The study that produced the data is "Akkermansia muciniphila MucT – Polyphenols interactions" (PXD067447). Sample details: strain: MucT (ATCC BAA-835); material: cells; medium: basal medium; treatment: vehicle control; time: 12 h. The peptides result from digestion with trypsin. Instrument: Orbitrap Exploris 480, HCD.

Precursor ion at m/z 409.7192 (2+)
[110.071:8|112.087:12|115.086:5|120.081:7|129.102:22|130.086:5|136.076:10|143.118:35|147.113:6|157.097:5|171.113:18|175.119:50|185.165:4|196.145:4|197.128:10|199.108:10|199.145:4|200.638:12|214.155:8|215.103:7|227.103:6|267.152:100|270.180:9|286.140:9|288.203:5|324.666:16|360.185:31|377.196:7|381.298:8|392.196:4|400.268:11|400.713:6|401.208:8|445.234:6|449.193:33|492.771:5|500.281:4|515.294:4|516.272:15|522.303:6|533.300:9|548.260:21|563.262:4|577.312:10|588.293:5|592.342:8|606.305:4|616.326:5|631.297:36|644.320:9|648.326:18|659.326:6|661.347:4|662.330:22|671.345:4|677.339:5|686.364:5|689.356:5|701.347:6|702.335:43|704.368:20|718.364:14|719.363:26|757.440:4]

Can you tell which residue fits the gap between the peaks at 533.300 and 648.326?
Gap 115.026: aspartate (D), residue mass 115.027.

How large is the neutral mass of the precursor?
817.424 Da. Working: subtract the proton mass 1.00728 from the m/z, then multiply by 2.

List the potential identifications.
VADAMRR, 0.85 / anything else, 0.15

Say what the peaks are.
ion	m/z
imm. R-NH3	112.087
a(2)	143.118
b(2)	171.113
y(1)	175.119
y(4) 2+	267.152
b(3)	286.140
y(5) 2+	324.666
y(6) 2+	360.185
prec-H2O 2+	400.713
prec-NH3 2+	401.208
y(3)-NH3	445.234
y(4)-NH3	516.272
y(4)	533.300
a(6)	616.326
y(5)-NH3	631.297
b(6)	644.320
y(5)	648.326
y(6)-H2O	701.347
y(6)-NH3	702.335
y(6)	719.363